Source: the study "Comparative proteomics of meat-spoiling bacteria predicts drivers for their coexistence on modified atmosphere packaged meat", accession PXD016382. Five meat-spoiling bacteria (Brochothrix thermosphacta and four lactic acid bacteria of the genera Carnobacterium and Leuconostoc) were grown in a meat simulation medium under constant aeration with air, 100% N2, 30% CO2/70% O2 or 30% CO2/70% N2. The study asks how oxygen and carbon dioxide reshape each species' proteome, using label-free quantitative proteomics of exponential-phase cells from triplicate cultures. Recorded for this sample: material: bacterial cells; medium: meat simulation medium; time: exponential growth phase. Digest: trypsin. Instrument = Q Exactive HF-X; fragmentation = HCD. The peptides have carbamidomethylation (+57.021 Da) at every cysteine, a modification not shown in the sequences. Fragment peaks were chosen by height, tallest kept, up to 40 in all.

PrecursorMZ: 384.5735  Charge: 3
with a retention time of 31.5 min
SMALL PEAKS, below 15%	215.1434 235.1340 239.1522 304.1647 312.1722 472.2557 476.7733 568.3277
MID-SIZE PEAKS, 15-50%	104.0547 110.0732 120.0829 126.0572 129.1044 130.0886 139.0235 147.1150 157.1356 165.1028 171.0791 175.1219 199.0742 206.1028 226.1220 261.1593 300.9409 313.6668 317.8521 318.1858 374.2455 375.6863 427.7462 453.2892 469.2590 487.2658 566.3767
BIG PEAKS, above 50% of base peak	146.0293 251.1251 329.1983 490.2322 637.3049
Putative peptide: KPQVLVGTPGR (prob. 0.99)
PTMs: none
Elemental formula: C51H90N16O14
Precursor mass error: +14.2 ppm
Cleavages seen: 5 of 10
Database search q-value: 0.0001
Protein match: ATP-dependent helicase (BTBSAS_10292, A0A1D2L254)
Position in protein: 115-125
Organism: Brochothrix thermosphacta
Neutral mass: 1150.699 Da
Ions assigned:
165.1028  y3^2+
175.1219  y1
235.1340  y5-H2O^2+
312.1722  y3-NH3
329.1983  y3
453.2892  b4
469.2590  y5-H2O
487.2658  y5
566.3767  b5
568.3277  y6-H2O